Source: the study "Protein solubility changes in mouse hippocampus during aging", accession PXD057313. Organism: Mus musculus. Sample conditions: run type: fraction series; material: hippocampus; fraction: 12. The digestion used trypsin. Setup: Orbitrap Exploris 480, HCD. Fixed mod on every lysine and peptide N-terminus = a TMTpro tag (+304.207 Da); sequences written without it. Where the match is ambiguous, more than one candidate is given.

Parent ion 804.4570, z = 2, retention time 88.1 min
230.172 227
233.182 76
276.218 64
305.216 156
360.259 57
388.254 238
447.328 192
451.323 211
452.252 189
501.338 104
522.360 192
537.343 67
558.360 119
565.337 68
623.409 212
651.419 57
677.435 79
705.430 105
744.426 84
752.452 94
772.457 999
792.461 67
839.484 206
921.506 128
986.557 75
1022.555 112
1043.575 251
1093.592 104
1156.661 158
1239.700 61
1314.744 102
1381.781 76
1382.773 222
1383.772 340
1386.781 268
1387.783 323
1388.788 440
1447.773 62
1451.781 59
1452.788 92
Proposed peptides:
1. M(+15.99)IGFSETAK 0.99
Formula: C59[13C]14H120N12[15N]4O21S | Calculated monoisotopic mass: 1606.8886 Da | Error: +6.8 ppm | Matched intensity: 54% | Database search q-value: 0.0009
Peak annotations: 451.323 (y(1)) | 522.360 (y(2)) | 623.409 (y(3)) | 752.452 (y(4)) | 839.484 (y(5)) | 986.557 (y(6)) | 1043.575 (y(7)) | 1156.661 (y(8)) | 452.252 (b(1)) | 565.337 (b(2)) | 501.338 (b(2)-CH4SO) | 558.360 (b(3)-CH4SO) | 705.430 (b(4)-CH4SO) | 792.461 (b(5)-CH4SO) | 921.506 (b(6)-CH4SO) | 1022.555 (b(7)-CH4SO) | 1093.592 (b(8)-CH4SO) | 537.343 (a(2)) | 772.457 (parent-CH4SO++) | 305.216 (intact tag)